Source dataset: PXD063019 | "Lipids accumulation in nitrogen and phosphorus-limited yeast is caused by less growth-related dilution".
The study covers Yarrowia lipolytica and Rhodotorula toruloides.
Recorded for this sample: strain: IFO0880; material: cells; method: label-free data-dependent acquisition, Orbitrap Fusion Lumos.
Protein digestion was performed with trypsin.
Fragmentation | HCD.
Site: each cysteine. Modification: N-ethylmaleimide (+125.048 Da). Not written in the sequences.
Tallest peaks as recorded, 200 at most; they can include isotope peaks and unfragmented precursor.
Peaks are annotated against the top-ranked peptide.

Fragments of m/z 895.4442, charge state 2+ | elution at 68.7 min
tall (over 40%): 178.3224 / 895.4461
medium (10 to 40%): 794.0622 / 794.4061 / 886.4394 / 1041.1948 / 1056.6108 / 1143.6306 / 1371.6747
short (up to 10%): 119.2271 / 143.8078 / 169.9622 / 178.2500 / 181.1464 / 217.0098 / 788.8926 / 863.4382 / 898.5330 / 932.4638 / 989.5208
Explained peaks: 898.5330 y8 | 1056.6108 y10 +GT | 1143.6306 y11 +S | 1371.6747 y12 +C | 886.4394 parent-H2O²⁺ | 895.4461 parent²⁺
Match: VATM[Oxidation]CSGTESPILALR (0.90)
Calculated monoisotopic mass: 1788.8750 Da
Precursor mass error: -0.6 ppm
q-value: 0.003
Neutral mass: 1788.874 Da